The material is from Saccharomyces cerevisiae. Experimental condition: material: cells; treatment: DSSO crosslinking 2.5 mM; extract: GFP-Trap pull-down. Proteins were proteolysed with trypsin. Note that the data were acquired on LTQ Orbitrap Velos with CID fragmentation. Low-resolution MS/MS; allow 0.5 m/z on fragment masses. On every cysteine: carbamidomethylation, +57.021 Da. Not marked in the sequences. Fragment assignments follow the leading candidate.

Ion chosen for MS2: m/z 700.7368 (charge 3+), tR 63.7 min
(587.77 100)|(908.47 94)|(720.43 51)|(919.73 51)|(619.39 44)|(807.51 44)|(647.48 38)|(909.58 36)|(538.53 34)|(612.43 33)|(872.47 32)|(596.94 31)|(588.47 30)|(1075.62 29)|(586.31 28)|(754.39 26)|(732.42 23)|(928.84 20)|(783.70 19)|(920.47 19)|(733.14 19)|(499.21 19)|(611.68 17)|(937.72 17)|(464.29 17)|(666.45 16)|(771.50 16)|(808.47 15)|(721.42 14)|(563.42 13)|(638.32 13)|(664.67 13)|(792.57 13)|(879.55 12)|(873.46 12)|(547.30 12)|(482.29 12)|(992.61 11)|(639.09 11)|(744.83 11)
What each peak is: y5 at 619.39 | y6 +T at 720.43 | y7 +S at 807.51 | y8 +T at 908.47 | y11^2 +ITV at 611.68 | y14^2 +APV at 744.83 | y18^2 at 937.72 | b5 at 499.21 | b6 +I at 612.43 | b9 +APV at 879.55 | b10 +I at 992.61 | b11^2 +T at 547.30 | b12^2 +V at 596.94 | b13^2 +T at 647.48 | b5-17 at 482.29 | b7-17 at 666.45 | b11-18^2 at 538.53 | b15-18^2 at 732.42 | y6 M+1 at 721.42 | y7 M+1 at 808.47 | y8 M+1 at 909.58
Candidate: IISNAIAPVITVTSTPLFDK 0.90
Modifications: none
Theoretical neutral mass: 2099.1878 Da
Matched intensity: 55%
Cleavages seen: 10 of 19
Taxon: Saccharomyces cerevisiae
Observed mass: 2099.189 Da
Residues whose order the peaks leave open: S3-A5, A7-V9, P16-K20